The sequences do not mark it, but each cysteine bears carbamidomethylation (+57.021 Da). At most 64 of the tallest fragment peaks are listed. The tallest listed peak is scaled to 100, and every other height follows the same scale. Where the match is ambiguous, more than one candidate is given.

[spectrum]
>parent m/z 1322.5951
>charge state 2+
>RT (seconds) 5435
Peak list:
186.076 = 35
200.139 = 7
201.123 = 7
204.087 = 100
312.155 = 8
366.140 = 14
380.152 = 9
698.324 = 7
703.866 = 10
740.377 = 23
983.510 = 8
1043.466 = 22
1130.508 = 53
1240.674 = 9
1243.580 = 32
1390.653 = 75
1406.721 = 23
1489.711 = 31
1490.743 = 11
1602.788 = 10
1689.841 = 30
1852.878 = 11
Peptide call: SVECDSNYSLVFISGMDASLYMR (0.90)
Molecular formula: C113H174N28O39S3; Matched intensity: 55%; Bond coverage: 9 of 22; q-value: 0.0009; Observed mass: 2643.176 Da
Fragment annotation: internal SL (201.12), y6 (740.38), y9 (1043.47), y10 (1130.51), y11 (1243.58), y12 (1390.65), y13 (1489.71), y14 (1602.79), y15 (1689.84), y16 (1852.88)

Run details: The biological material was derived from Dreissena polymorpha. The digest was prepared with trypsin. MS/MS acquired on Q Exactive HF.